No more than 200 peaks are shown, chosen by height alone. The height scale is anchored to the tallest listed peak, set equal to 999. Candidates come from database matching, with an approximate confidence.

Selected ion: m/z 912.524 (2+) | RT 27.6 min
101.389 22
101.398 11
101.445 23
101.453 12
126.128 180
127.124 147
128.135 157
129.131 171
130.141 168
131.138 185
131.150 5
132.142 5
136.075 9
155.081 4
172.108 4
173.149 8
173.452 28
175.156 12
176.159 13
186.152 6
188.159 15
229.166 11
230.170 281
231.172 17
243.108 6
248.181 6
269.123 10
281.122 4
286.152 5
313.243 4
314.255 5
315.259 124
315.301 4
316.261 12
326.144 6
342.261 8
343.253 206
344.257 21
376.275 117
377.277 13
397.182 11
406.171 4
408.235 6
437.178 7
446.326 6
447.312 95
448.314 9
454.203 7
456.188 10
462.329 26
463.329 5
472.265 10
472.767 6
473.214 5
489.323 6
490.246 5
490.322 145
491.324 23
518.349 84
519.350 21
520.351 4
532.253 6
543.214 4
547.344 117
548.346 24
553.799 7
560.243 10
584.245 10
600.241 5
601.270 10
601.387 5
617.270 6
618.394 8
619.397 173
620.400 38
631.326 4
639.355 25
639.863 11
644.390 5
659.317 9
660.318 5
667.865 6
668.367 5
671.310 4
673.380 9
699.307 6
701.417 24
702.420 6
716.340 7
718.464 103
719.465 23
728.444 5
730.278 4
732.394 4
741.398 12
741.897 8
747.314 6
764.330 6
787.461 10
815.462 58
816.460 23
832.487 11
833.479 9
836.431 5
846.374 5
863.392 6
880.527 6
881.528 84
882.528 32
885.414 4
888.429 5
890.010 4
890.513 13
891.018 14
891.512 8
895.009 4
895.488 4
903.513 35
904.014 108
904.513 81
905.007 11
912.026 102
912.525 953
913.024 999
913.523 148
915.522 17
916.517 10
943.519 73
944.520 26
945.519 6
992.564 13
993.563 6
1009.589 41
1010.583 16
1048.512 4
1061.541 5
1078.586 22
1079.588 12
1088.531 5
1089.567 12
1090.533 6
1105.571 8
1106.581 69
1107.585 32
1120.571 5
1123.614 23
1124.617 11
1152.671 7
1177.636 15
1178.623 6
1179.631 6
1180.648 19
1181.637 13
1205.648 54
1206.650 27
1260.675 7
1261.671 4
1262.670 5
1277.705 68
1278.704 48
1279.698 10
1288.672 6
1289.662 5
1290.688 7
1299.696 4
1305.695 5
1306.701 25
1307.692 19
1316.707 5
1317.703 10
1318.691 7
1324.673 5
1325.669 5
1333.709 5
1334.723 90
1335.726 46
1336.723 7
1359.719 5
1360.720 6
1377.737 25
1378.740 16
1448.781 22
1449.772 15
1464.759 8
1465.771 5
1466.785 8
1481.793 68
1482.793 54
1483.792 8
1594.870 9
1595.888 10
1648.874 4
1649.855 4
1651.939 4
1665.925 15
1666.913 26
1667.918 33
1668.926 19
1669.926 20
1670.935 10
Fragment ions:
- reporter ion, 126.13
- reporter ion, 127.12
- reporter ion, 128.14
- reporter ion, 129.13
- reporter ion, 130.14
- reporter ion, 131.14
- reporter ion, 131.15
- reporter ion isotope, 132.14
- immonium Y, 136.08
- GP internal, 155.08
- tag ion, 230.17
- tag ion isotope, 231.17
- NQ internal, 243.11
- PGN internal, 269.12
- a1+, 315.26
- a1+ isotope, 316.26
- GPGN internal, 326.14
- b1+, 343.25
- b1+ isotope, 344.26
- y1+, 376.28
- y1+ isotope, 377.28
- PGNQ internal, 397.18
- NQY internal, 406.17
- y2+, 447.31
- y2+ isotope, 448.31
- a2+, 462.33
- a2+ isotope, 463.33
- b2+, 490.32
- b2+ isotope, 491.32
- y3+, 518.35
- y3+ isotope, 519.35
- y3+ 2nd isotope, 520.35
- b3+, 547.34
- b3+ isotope, 548.35
- PGNQY internal, 560.24
- y4-H2O+, 601.39
- y4+, 619.40
- y4+ isotope, 620.40
- y10++, 639.36
- y10++ isotope, 639.86
- b4+, 644.39
- PGNQYV internal, 659.32
- PGNQYV internal isotope, 660.32
- y11++, 667.87
- y11++ isotope, 668.37
- b5+, 701.42
- b5+ isotope, 702.42
- y5+, 718.46
- y5+ isotope, 719.47
- y12-H2O++, 732.39
- y12++, 741.40
- y12++ isotope, 741.90
- a6+, 787.46
- b6+, 815.46
- b6+ isotope, 816.46
- y6+, 881.53
- y6+ isotope, 882.53
- parent-H2O++, 903.51
- parent-NH3++, 904.01
- parent-NH3++ isotope, 904.51
- parent-NH3++ 2nd isotope, 905.01
- parent++, 912.53
- parent++ isotope, 913.02
- parent++ 2nd isotope, 913.52
- a7+, 915.52
- b7+, 943.52
- b7+ isotope, 944.52
- b7+ 2nd isotope, 945.52
- y7-NH3+, 992.56
- y7-NH3+ isotope, 993.56
- y7+, 1009.59
- a8+, 1078.59
- a8+ isotope, 1079.59
- b8+, 1106.58
- b8+ isotope, 1107.59
- y9+, 1180.65
- b9+, 1205.65
- b9+ isotope, 1206.65
- y10-NH3+, 1260.68
- y10-NH3+ isotope, 1261.67
- y10-NH3+ 2nd isotope, 1262.67
- y10+, 1277.71
- a10+, 1278.70
- a10+ isotope, 1279.70
- b10+, 1306.70
- y11-H2O+, 1316.71
- y11-NH3+, 1317.70
- y11+, 1334.72
- y11+ isotope, 1335.73
- y11+ 2nd isotope, 1336.72
- b11-H2O+, 1359.72
- b11-NH3+, 1360.72
- b11+, 1377.74
- b11+ isotope, 1378.74
- b12+, 1448.78
- b12+ isotope, 1449.77
- y12-NH3+, 1464.76
- y12-NH3+ isotope, 1465.77
- y12-NH3+ 2nd isotope, 1466.79
- y12+, 1481.79
- y12+ isotope, 1482.79
- y12+ 2nd isotope, 1483.79
Possible identities: {"(+229.16)-IFGPGNQYVTAAK(+229.16)": 0.99}
Modified residues: a TMT 6/10/11-plex tag on the N-terminus and a TMT 6/10/11-plex tag on K13
Explained intensity: 87%
Cleavages seen: 12 of 12
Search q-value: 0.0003
Stretches of unproven order: none

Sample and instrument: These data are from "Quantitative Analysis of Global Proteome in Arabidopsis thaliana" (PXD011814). Sampled organism(s): Arabidopsis thaliana. Sample details: material: seedling. Proteolytic enzyme: trypsin. Acquisition details: instrument Q Exactive, fragmentation HCD.